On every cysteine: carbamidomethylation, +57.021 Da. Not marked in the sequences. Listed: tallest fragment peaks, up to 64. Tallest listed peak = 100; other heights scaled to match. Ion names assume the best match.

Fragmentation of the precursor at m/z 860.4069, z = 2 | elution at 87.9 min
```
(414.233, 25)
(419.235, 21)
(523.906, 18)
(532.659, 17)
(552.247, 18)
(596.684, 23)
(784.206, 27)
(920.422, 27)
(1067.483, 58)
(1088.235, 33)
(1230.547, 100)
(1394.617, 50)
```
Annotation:
ion	m/z
y3 +MIR	419.235
y8	920.422
y9 +F	1067.483
b11	1230.547
Sequence: ALAAYYFGS(fo)EEAMIR
Certainty: very weak
Neutral mass: 1718.799 Da

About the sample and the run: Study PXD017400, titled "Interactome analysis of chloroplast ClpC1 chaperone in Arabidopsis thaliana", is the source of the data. Sampled organism(s): Arabidopsis thaliana. Recorded for this sample: material: rosette leaf, StrepTactin affinity eluate. The proteins had been digested by trypsin. MS used: Q Exactive.